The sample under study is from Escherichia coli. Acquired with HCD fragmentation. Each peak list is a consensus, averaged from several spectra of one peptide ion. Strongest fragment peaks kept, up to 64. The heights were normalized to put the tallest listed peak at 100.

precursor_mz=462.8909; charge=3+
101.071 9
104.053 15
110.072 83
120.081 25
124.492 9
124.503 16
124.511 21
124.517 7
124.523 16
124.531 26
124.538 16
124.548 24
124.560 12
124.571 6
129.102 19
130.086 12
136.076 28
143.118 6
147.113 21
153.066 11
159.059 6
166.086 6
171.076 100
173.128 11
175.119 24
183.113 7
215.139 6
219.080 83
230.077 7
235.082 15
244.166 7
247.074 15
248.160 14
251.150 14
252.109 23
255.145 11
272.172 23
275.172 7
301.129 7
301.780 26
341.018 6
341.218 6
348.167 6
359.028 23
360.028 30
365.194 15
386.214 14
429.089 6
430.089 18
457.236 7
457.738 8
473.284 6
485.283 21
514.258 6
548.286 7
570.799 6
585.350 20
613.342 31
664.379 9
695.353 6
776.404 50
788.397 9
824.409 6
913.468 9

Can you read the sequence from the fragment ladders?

At charge 3+, a precursor m/z of 462.8909 gives a neutral mass of 1385.651 Da.

For the y series, read from the C-terminus and start from water plus a proton (19.018):
y1 175.119: +156.101 = R
y2 272.172: +97.053 = P
y3 386.214: +114.042 = N
y4 485.283: +99.069 = V
y5 613.342: +128.059 = Q
y6 776.404: +163.062 = Y
y7 913.468: +137.064 = H
From the last y ion up to MH+: 473.19 = a gap, not read here

These singly charged ions give only part of the sequence: <473.19>HYQVNPR.

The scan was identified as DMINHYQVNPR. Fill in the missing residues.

The gap of 473.19 is DMIN, calculated 473.194.
Its calculated mass is 1385.651 Da, and the precursor gives 1385.651.

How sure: 0.99
Marked peaks: 101.07 [imm. Q], 104.05 [imm. M], 110.07 [imm. H], 136.08 [imm. Y], 175.12 [y1], 219.08 [a2], 247.07 [b2], 255.15 [y2-NH3], 272.17 [y2], 365.19 [int(INH)], 386.21 [y3], 457.24 [y7++], 457.74 [y7++ 13C], 485.28 [y4], 514.26 [y8++], 570.80 [y9++], 613.34 [y5], 776.40 [y6], 913.47 [y7]